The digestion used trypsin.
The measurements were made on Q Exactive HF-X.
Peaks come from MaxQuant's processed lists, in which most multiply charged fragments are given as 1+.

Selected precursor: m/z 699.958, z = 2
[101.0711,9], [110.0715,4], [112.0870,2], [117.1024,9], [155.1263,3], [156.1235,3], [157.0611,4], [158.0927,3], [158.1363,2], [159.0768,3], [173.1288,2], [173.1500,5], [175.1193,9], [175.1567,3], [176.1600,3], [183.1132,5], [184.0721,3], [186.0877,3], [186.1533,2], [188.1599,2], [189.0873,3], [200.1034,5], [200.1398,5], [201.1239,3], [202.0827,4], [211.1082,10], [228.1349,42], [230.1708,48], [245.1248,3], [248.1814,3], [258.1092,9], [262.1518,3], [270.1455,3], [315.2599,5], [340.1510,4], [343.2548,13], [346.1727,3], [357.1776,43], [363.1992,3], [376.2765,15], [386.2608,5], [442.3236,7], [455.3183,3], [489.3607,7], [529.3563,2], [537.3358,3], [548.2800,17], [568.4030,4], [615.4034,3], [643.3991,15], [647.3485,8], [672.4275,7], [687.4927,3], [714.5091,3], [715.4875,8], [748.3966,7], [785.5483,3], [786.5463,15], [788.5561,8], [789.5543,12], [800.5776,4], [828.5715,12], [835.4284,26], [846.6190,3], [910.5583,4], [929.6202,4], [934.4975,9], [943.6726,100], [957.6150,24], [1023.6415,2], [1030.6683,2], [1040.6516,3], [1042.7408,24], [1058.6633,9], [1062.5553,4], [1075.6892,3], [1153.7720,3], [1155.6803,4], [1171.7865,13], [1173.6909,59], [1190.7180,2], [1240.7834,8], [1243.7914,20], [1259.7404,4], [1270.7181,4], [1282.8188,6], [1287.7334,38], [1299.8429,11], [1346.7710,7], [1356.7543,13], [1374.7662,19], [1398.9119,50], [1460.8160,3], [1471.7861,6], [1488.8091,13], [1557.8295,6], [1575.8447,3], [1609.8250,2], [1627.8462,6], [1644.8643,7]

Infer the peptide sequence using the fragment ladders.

The precursor ion at m/z 699.958 carries charge 2+, so its neutral mass is 1397.901 Da.

Starting from water plus a proton (19.018), the y series reads from the C-terminus:
y1 376.2765: +357.2587 = K(+229.16)
y2 489.3607: +113.0842 = L/I
y3 846.6190: +357.2583 = K(+229.16)
y4 943.6726: +97.0536 = P
y5 1042.7408: +99.0682 = V
y6 1171.7865: +129.0457 = E
y7 1299.8429: +128.0564 = Q
MH+ - last y ion: 99.07 = V

Start at 1.007 (a proton) and follow the b series from the N-terminus:
b2 228.1349: +227.1276 = a gap that may be A + R, or L/I + N, or Q + V (this step gives no order)
b3 357.1776: +129.0427 = E
b 910.5583: +553.3807 = a gap of unknown composition
b 1023.6415: +113.0832 = L/I
Subtract the last b ion from the whole peptide (MH+, less water): 357.26 = K(+229.16)

Assigned peptide VQEVPK[TMT6plex]LK[TMT6plex], theoretical mass 1397.901 Da. Note that the steps do not separate L from I.

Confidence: confident, 99%
Assigned peaks: 101.0711 = imm. Q, 200.1398 = a2, 211.1082 = b2-NH3, 228.1349 = b2, 230.1708 = whole tag, 340.1510 = b3-NH3, 357.1776 = b3, 376.2765 = y1, 489.3607 = y2, 568.4030 = internal-PK[TMT6plex]L, 846.6190 = y3, 910.5583 = b6, 943.6726 = y4, 1023.6415 = b7, 1042.7408 = y5, 1153.7720 = y6-H2O, 1171.7865 = y6, 1282.8188 = y7-NH3, 1299.8429 = y7, 1398.9119 = p